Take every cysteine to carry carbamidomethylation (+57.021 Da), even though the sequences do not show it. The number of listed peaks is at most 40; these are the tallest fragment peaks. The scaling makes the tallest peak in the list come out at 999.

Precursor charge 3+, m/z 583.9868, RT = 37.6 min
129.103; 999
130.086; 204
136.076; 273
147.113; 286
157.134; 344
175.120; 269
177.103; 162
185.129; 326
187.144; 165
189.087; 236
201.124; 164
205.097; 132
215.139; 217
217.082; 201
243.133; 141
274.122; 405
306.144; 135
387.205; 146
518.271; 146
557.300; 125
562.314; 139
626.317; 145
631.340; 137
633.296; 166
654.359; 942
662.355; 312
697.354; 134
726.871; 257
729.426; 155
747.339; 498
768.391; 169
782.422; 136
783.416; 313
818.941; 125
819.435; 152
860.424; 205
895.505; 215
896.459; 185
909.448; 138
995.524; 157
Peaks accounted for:
175.12	y1+
626.32	y4+
697.35	y5+
768.39	y6+
896.46	y7+
995.52	y8+
562.31	y9++
662.36	y11++
726.87	y12++
783.42	y13++
818.94	y14++
185.13	b2+
631.34	b12++
157.13	a2+
Candidate: LALEAEKVQAAHQWR
How sure: 99%
Formula: C78H124N24O22
Monoisotopic mass: 1748.9322 Da
Precursor mass error: +3.6 ppm
Matched intensity: 31%
Bonds covered: 12 of 14
Protein's organism: Homo sapiens
Observed mass: 1748.939 Da
Likely interfering peptide: GFTLNDAANSR, charge 2, m/z 583.28; its peaks: b2+ 205.10, b3+ 306.14, y5+ 518.27, y6+ 633.30, y7+ 747.34, y8+ 860.42

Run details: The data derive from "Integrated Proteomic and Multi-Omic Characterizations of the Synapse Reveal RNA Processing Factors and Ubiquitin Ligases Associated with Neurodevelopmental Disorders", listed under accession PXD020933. The study's record names Homo sapiens and Mus musculus. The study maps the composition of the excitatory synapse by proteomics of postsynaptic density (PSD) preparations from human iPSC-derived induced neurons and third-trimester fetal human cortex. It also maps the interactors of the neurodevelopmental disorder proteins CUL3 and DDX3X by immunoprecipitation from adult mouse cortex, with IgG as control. The sample: strain: hiPSC-derived induced neurons; material: induced neurons; time: 3 weeks; extract: postsynaptic density fraction. The sample was digested using trypsin. Acquired on Q Exactive with HCD.